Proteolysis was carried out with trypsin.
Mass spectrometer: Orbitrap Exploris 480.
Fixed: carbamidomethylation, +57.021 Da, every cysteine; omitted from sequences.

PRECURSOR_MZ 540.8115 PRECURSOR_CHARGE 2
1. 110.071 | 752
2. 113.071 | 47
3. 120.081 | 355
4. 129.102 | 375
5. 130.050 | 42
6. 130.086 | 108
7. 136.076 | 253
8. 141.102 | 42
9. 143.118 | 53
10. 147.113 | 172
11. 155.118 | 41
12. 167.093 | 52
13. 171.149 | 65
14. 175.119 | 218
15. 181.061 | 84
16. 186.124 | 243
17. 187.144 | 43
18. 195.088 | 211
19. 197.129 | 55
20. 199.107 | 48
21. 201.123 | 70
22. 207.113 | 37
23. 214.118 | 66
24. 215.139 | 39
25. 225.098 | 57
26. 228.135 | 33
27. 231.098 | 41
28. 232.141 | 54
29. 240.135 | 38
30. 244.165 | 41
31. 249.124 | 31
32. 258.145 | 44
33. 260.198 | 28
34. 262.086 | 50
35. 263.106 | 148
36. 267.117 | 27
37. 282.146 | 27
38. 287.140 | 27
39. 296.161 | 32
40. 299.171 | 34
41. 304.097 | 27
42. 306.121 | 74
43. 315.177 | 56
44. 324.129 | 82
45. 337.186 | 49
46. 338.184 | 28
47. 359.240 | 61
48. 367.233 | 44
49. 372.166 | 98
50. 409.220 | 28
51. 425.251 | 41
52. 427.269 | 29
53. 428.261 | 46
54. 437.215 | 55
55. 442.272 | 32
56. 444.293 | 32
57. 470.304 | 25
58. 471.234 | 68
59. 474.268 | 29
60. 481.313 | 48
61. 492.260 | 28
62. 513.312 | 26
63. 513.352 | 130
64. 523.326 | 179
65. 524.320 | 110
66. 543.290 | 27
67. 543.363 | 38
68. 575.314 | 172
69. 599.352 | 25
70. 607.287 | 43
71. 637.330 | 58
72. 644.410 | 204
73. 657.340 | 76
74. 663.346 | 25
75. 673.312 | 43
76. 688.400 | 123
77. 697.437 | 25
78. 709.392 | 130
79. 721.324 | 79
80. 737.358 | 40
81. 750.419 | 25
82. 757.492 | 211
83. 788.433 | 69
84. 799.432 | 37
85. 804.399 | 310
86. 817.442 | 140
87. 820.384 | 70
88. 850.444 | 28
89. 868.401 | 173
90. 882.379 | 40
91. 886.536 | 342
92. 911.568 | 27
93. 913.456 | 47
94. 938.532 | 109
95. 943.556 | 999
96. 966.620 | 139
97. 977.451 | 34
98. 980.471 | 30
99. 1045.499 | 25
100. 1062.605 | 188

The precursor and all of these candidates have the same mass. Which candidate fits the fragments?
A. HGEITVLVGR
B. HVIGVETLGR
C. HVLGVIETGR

Candidate A.

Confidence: very high, 99%
Marked peaks:
y1 175.119
y2 232.141
y4 444.293
y5 543.363
y6 644.410
y7 757.492
y8 886.536
y9 943.556
b2 195.088
b3 324.129
b4 437.215
b6 637.330
b7 750.419
y4-NH3 427.269
b3-H2O 306.121
a2 167.093
a4 409.220
imm. H 110.071